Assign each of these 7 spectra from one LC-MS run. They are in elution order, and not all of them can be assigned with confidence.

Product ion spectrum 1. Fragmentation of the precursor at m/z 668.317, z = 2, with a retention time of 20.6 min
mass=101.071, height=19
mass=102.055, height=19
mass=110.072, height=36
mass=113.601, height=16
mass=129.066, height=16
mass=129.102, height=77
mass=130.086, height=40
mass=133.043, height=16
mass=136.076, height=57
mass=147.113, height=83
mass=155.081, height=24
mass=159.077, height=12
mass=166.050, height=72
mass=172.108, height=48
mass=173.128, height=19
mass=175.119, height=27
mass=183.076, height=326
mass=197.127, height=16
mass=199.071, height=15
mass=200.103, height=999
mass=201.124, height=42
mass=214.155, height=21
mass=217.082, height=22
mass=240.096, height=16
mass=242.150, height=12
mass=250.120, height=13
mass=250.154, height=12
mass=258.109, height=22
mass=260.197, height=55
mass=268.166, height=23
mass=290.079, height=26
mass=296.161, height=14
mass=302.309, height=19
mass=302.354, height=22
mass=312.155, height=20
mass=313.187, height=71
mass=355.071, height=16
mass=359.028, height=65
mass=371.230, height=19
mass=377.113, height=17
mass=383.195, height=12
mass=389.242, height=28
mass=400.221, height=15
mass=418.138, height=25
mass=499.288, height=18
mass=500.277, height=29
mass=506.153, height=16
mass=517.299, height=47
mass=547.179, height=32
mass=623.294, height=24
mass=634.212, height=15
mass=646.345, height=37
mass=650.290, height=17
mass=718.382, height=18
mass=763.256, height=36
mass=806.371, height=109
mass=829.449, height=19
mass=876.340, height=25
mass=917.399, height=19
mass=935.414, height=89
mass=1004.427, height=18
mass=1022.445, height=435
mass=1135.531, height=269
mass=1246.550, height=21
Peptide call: AQISEC(cam)EQELK with an M+1 precursor (very high, 99%)
Bond coverage: 9 of 10 | Residues whose order the peaks leave open: A1-Q2
Peak identities: 101.07 -> imm(Q); 102.06 -> imm(E); 129.10 -> y1-H2O; 130.09 -> y1-NH3; 133.04 -> imm(C(cam)); 147.11 -> y1; 172.11 -> a2; 173.13 -> internal IS-CO; 183.08 -> b2-NH3; 199.07 -> internal SE-H2O; 200.10 -> b2; 201.12 -> internal IS; 214.16 -> internal QI-CO; 217.08 -> internal SE; 240.10 -> internal EQ-H2O; 242.15 -> internal QI; 258.11 -> internal EQ; 260.20 -> y2; 290.08 -> internal EC(cam); 296.16 -> b3-NH3; 313.19 -> b3; 371.23 -> y3-H2O; 377.11 -> internal SEC(cam); 383.20 -> b4-NH3; 389.24 -> y3; 400.22 -> b4; 418.14 -> internal C(cam)EQ; 499.29 -> y4-H2O; 500.28 -> y4-NH3; 506.15 -> internal SEC(cam)E; 517.30 -> y4; 547.18 -> internal EC(cam)EQ; 623.29 -> y10-H2O++; 646.35 -> y5; 806.37 -> y6; 917.40 -> y7-H2O; 935.41 -> y7; 1004.43 -> y8-H2O; 1022.45 -> y8; 1135.53 -> y9

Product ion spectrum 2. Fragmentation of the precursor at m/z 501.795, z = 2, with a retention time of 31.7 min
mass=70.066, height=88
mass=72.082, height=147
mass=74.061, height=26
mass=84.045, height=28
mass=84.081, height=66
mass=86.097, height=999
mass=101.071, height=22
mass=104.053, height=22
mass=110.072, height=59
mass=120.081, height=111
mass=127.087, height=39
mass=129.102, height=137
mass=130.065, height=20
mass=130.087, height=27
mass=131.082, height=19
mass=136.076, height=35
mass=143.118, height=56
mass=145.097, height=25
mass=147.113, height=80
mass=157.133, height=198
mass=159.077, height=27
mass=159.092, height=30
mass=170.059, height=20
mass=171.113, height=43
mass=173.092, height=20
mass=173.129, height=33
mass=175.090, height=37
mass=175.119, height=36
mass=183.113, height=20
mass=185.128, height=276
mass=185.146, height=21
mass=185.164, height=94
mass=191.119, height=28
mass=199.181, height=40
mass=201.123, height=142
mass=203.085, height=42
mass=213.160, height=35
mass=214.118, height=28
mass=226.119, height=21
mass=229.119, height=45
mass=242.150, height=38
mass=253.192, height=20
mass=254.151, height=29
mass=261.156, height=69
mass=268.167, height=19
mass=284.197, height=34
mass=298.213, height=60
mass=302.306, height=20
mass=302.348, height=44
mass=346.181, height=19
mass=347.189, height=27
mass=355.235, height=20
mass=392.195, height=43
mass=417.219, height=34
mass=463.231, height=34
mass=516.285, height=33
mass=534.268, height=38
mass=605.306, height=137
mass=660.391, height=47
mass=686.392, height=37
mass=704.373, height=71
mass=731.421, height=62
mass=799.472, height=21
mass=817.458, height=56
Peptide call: IALVAAAMNK with an M+1 precursor (very high, 99%)
Bond coverage: 8 of 9 | Species: Giardia duodenalis | Residues whose order the peaks leave open: I1-A2
Peak identities: 72.08 -> imm(V); 84.08 -> imm(K-NH3); 86.10 -> imm(L/I); 104.05 -> imm(M); 129.10 -> y1-H2O; 130.09 -> y1-NH3; 143.12 -> internal VA-CO; 147.11 -> y1; 157.13 -> a2; 171.11 -> internal VA; 175.09 -> internal AM-CO; 185.13 -> b2; 185.16 -> internal LV-CO; 203.09 -> internal AM; 213.16 -> internal LV; 214.12 -> internal AAA; 242.15 -> internal VAA; 261.16 -> y2; 284.20 -> internal ALV; 298.21 -> b3; 355.24 -> internal ALVA; 392.20 -> y3; 463.23 -> y4; 534.27 -> y5; 605.31 -> y6; 704.37 -> y7; 817.46 -> y8

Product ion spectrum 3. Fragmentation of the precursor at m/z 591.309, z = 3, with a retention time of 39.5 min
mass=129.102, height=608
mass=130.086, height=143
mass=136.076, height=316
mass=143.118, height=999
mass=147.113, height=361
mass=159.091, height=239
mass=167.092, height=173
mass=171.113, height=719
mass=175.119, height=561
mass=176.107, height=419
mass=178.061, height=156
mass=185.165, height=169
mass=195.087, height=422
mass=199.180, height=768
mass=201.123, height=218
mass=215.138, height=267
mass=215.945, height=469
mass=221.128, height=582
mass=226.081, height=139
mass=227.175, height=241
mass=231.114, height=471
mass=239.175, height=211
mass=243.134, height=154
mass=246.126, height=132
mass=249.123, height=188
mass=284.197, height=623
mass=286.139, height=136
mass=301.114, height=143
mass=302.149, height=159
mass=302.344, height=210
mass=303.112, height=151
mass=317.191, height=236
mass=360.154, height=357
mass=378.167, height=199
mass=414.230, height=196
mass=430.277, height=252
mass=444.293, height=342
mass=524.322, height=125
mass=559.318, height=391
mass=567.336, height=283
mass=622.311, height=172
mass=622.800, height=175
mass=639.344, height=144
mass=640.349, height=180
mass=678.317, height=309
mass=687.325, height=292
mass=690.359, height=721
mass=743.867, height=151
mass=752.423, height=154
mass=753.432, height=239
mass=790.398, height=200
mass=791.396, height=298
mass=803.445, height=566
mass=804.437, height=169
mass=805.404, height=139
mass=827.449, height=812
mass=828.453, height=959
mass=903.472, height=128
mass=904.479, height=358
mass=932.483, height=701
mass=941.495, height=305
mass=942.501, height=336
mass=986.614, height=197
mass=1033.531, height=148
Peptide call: GILIEN(deam)GMNPYHLAAR with an M+2 precursor (high, 90%)
Bond coverage: 9 of 15 | Species: Giardia duodenalis | Residues whose order the peaks leave open: G1-I2, I4-E5, N6-M8, P10-Y11
Peak identities: 136.08 -> imm(Y); 143.12 -> a2; 171.11 -> b2; 175.12 -> y1; 284.20 -> b3; 303.11 -> internal GMN; 317.19 -> y3; 414.23 -> y7++; 430.28 -> y4; 567.34 -> y5; 622.80 -> y11++; 678.32 -> y12-H2O++; 791.40 -> y14-H2O++; 827.45 -> y7; 828.45 -> y7 M+1; 941.50 -> y8; 942.50 -> y8 M+1

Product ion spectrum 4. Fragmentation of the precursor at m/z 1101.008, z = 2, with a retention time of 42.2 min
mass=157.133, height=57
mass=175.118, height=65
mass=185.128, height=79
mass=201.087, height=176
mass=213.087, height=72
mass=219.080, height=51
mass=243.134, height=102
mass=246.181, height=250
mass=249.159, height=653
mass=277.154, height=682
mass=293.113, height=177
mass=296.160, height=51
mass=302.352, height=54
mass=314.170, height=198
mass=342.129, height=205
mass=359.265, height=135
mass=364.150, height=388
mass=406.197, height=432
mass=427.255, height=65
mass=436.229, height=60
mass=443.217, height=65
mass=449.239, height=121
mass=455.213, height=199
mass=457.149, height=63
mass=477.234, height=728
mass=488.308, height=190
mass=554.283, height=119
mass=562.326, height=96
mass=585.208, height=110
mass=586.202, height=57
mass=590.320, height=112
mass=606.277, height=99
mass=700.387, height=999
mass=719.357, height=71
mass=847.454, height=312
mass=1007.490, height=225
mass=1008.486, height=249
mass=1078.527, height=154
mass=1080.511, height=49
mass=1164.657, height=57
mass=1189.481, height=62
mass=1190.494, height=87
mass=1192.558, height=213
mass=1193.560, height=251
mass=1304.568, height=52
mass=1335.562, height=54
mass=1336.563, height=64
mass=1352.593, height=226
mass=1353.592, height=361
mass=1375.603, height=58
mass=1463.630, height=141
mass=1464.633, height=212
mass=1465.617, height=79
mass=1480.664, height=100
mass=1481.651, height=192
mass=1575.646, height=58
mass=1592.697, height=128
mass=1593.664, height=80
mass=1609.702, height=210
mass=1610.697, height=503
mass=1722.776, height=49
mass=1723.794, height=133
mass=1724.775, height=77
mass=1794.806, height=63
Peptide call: LYEAIEQC(cam)NAC(cam)FPDEIVK with an M+2 precursor (low, 60%); else LYEAIEQC(cam)N(deam)AC(cam)FPDEIVK with an M+1 precursor (very low, 35%)
Species: Giardia duodenalis
Peak identities for the first candidate: 157.13 -> internal AI-CO; 185.13 -> internal AI; 201.09 -> internal EA; 213.09 -> internal PD; 243.13 -> internal IE; 246.18 -> y2; 249.16 -> a2; 277.15 -> b2; 293.11 -> internal YE; 296.16 -> internal EAI-H2O; 314.17 -> internal EAI; 342.13 -> internal PDE; 359.27 -> y3; 364.15 -> internal YEA; 406.20 -> b3; 449.24 -> a4; 455.21 -> internal PDEI; 477.23 -> b4; 488.31 -> y4; 554.28 -> internal PDEIV; 562.33 -> a5; 590.32 -> b5; 700.39 -> y6; 719.36 -> b6; 847.45 -> y7; 1007.49 -> y8; 1008.49 -> y8 M+1; 1078.53 -> y9; 1192.56 -> y10; 1193.56 -> y10 M+1; 1335.56 -> y11-NH3; 1336.56 -> y11-NH3 M+1; 1352.59 -> y11; 1353.59 -> y11 M+1; 1463.63 -> y12-NH3; 1464.63 -> y12-NH3 M+1; 1480.66 -> y12; 1609.70 -> y13; 1610.70 -> y13 M+1; 1722.78 -> y14; 1723.79 -> y14 M+1

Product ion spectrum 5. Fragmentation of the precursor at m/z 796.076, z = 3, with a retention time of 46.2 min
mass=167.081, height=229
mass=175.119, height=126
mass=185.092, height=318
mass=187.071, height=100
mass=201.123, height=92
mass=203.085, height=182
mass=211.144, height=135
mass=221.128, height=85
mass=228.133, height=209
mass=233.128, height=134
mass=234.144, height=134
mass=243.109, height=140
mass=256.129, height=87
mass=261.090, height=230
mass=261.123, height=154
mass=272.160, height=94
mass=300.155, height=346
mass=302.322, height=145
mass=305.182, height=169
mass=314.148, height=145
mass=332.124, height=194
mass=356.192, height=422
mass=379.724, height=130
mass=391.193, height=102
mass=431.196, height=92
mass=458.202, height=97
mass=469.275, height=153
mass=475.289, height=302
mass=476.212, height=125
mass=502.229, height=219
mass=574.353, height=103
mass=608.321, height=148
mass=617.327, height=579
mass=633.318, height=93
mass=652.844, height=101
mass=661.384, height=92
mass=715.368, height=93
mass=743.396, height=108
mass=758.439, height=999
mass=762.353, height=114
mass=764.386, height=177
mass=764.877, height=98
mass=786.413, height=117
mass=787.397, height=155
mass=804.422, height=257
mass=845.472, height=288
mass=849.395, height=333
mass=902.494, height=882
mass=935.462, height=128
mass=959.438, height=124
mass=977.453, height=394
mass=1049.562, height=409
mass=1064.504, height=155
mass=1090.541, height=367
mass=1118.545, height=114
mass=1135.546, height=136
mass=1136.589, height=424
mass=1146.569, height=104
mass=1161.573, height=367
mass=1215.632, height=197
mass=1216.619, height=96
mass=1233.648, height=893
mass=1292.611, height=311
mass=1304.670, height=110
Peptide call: LNQITYAM(ox)EAPSFGSPSVGLASK with an M+2 precursor (high, 90%)
Bond coverage: 16 of 22 | Residues whose order the peaks leave open: L1-N2, T5-A7, M8-E9, G19-L20, S22-K23
Peak identities: 167.08 -> internal PS-H2O; 185.09 -> internal PS; 201.12 -> y4-NH3++; 228.13 -> b2; 234.14 -> y2; 243.11 -> internal NQ; 256.13 -> internal APS; 272.16 -> internal LAS; 305.18 -> y3; 356.19 -> b3; 379.72 -> y8++; 469.28 -> b4; 475.29 -> y5; 476.21 -> internal PSFGS; 574.35 -> y6; 608.32 -> y13-H2O++; 617.33 -> y13++; 652.84 -> y14++; 661.38 -> y7; 715.37 -> b6-H2O; 758.44 -> y8; 786.41 -> b7-H2O; 787.40 -> b7-NH3; 804.42 -> b7; 845.47 -> y9; 902.49 -> y10; 1049.56 -> y11; 1136.59 -> y12; 1215.63 -> y13-H2O; 1216.62 -> y13-NH3; 1233.65 -> y13; 1304.67 -> y14

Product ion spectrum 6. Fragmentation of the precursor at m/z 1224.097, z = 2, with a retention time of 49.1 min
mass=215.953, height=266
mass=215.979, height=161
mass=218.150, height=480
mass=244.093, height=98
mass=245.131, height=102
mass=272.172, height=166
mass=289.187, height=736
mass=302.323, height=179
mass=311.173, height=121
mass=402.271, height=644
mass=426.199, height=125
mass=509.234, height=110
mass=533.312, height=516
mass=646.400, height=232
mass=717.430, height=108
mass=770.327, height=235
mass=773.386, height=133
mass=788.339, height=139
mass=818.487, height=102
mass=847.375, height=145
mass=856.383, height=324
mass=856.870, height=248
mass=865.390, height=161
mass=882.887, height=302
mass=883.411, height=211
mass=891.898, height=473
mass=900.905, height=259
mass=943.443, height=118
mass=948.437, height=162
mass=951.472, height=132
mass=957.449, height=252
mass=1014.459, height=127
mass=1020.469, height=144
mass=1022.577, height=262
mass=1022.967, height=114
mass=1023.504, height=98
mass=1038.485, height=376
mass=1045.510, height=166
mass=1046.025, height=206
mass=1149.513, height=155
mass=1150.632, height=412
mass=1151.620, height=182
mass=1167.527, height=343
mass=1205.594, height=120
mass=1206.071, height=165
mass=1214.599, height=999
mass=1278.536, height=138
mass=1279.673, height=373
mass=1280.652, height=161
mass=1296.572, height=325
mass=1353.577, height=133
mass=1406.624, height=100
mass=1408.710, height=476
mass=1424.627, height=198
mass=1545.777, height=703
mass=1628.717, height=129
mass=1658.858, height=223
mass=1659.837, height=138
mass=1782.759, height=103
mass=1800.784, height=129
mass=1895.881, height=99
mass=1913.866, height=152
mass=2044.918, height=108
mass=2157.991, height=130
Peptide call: EGGLSTNELHEEGAGFTALMLAAK with an M+1 precursor (very high, 99%)
Bond coverage: 17 of 23 | Species: Giardia duodenalis | Residues whose order the peaks leave open: E1-G3, S5-T6, N7-E8, G15-F16, A23-K24
Peak identities: 218.15 -> y2; 244.09 -> b3; 245.13 -> internal LM; 289.19 -> y3; 402.27 -> y4; 426.20 -> b5-H2O; 509.23 -> internal ELHE; 533.31 -> y5; 646.40 -> y6; 717.43 -> y7; 770.33 -> b8-H2O; 773.39 -> y15++; 788.34 -> b8; 818.49 -> y8; 856.38 -> b17-H2O++; 856.87 -> b17-NH3++; 865.39 -> b17++; 883.41 -> b9-H2O; 891.90 -> b18-H2O++; 900.91 -> b18++; 948.44 -> b19-H2O++; 951.47 -> y18++; 957.45 -> b19++; 1014.46 -> b20-NH3++; 1020.47 -> b10-H2O; 1022.58 -> y10; 1022.97 -> b20++; 1038.49 -> b10; 1045.51 -> y20++; 1149.51 -> b11-H2O; 1150.63 -> y12; 1167.53 -> b11; 1214.60 -> p-H2O++; 1279.67 -> y13; 1296.57 -> b12; 1353.58 -> b13; 1406.62 -> b14-H2O; 1408.71 -> y14; 1424.63 -> b14; 1545.78 -> y15; 1628.72 -> b16; 1658.86 -> y16; 1800.78 -> b18; 1895.88 -> b19-H2O; 1913.87 -> b19; 2044.92 -> b20; 2157.99 -> b21

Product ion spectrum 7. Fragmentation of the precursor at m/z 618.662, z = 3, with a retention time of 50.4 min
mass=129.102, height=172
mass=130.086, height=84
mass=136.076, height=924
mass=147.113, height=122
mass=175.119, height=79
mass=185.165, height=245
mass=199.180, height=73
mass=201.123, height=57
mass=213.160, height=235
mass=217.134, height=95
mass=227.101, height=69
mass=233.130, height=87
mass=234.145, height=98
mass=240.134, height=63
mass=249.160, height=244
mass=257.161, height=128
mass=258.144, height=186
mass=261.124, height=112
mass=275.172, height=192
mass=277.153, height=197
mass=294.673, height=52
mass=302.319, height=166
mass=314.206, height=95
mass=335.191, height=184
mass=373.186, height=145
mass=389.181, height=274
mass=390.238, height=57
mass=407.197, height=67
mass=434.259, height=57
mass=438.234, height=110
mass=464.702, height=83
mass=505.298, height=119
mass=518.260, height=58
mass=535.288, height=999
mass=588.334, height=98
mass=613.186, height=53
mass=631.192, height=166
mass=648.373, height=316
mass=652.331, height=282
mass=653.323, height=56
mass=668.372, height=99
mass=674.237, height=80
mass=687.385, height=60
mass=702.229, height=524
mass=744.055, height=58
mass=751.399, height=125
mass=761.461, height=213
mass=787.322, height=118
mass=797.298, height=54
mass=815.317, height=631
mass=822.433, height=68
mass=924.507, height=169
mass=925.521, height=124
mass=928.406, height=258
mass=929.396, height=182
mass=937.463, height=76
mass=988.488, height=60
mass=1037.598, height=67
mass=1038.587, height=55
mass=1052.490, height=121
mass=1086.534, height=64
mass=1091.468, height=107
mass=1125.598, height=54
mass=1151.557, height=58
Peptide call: ILTPFQVDDAVM(ox)AVTSK with an M+3 precursor (high, 90%)
Bond coverage: 11 of 16 | Species: Giardia duodenalis | Residues whose order the peaks leave open: I1-Q6
Peak identities: 129.10 -> y1-H2O; 130.09 -> y1-NH3; 147.11 -> y1; 199.18 -> a2; 234.15 -> y2; 335.19 -> y3; 434.26 -> y4; 505.30 -> y5; 588.33 -> y6-CH4SO; 652.33 -> y6; 751.40 -> y7; 822.43 -> y8; 937.46 -> y9; 988.49 -> y10-CH4SO; 1052.49 -> y10; 1151.56 -> y11

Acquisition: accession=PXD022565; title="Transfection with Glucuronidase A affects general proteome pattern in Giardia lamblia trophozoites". The sample derives from Giardia duodenalis assemblage B. Experimental condition: strain: WBC6; material: trophozoites; genotype: wild type (untransfected); medium: modified TYI-S-33. The sample was digested using trypsin. The instrument in this experiment was Q Exactive HF; ions were fragmented by HCD.